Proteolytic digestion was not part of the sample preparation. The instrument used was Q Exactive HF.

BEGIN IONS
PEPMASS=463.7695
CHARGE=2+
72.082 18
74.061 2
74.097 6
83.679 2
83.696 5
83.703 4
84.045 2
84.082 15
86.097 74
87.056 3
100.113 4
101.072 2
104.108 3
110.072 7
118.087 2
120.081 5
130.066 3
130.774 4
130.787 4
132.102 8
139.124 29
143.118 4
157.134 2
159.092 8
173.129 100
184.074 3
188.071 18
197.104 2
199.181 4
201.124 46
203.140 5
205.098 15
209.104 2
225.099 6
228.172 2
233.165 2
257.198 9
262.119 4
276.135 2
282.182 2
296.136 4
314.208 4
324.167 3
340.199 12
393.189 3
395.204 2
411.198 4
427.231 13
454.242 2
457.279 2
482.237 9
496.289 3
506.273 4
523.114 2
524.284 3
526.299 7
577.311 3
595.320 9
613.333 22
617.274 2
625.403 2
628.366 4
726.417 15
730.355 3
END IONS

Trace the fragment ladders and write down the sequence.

For precursor m/z 463.7695 and charge 2+: neutral mass 925.524 Da.

y ladder, starting at 19.018 for water plus a proton, read from the C-terminus:
y1 132.102: +113.084 = L/I
y2 203.140: +71.038 = A
y3 340.199: +137.059 = H
y4 427.231: +87.032 = S
y5 526.299: +99.068 = V
y6 613.333: +87.034 = S
y7 726.417: +113.084 = L/I
From the end of the y ladder to the whole peptide (MH+): 200.11 = possibly L/I + S, or T + V

For the b series, read from the N-terminus and start from a proton (1.007):
b2 201.124: +200.117 = possibly L/I + S, or T + V
b3 314.208: +113.084 = L/I

What the steps support is <gap 200.117>LSVSHAL; they leave the rest open. L stands for leucine or isoleucine, which have the same mass.

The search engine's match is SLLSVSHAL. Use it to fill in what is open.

200.117: SL, 200.116 by calculation
Whole peptide: calculated 925.523 Da, measured 925.524.

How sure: 99%
Marked peaks: 72.08 = imm(V), 86.10 = imm(L/I), 110.07 = imm(H), 132.10 = y1, 173.13 = a2, 197.10 = SH-28 internal, 201.12 = b2, 203.14 = y2, 209.10 = HA internal, 225.10 = SH internal, 296.14 = SHA internal, 314.21 = b3, 324.17 = VSH internal, 340.20 = y3, 395.20 = VSHA internal, 411.20 = SVSH internal, 427.23 = y4, 526.30 = y5, 595.32 = y6-18, 613.33 = y6, 726.42 = y7